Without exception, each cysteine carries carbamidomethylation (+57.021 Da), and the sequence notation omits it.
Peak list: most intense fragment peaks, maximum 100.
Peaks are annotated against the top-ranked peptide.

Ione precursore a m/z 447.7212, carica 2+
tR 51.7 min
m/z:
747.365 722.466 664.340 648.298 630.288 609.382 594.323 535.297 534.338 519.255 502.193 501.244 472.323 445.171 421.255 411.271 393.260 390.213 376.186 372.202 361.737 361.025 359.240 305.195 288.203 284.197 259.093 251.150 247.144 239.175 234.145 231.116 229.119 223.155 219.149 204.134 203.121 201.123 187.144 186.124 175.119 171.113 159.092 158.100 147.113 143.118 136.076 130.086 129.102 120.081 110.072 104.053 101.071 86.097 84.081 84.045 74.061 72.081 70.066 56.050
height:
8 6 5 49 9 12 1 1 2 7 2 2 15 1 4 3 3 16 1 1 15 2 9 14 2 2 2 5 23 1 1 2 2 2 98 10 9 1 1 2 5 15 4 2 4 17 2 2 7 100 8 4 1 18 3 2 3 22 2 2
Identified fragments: 72.081 = imm. V | 84.045 = imm. E-H2O | 84.081 = imm. K-NH3 | 120.081 = imm. F | 129.102 = y1-H2O+ | 130.086 = y1-NH3+ | 147.113 = y1+ | 159.092 = imm. W | 186.124 = y2-H2O+ | 201.123 = int. VE-CO | 204.134 = y2+ | 219.149 = a2+ | 229.119 = int. VE | 247.144 = b2+ | 259.093 = int. EE | 372.202 = y3-H2O+ | 376.186 = b3+ | 390.213 = y3+ | 445.171 = int. EEW | 501.244 = y4-H2O+ | 502.193 = int. EEWG | 519.255 = y4+ | 630.288 = y5-H2O+ | 648.298 = y5+ | 747.365 = y6+
Putative peptide: FVEEWGK
Est. probability: 99%
Chemical formula: C43H59N9O12
Mass error: -0.5 ppm
Intensity explained: 66%
Order not fixed by the main ion series: none
Apparently also in the isolation window: AVLHIALR (2+, m/z 446.79): 171.113 = b2+ | 175.119 = y1+ | 284.197 = b3+ | 288.203 = y2+ | 359.240 = y3+ | 421.255 = b4+ | 472.323 = y4+ | 534.338 = b5+ | 609.382 = y5+ | 722.466 = y6+

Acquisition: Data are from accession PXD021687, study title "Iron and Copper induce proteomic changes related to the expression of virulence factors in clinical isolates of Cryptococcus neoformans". Sampled organism(s): Cryptococcus neoformans VNI. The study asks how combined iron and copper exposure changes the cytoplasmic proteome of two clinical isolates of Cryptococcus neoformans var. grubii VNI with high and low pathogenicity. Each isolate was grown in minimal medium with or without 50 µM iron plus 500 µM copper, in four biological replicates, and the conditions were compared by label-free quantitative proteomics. Conditions of this sample: strain: clinical isolate 2807 (VNI); material: cytoplasmic protein extract of yeast cells; medium: minimal medium. The digesting enzyme was trypsin. Instrument of acquisition: Q Exactive HF.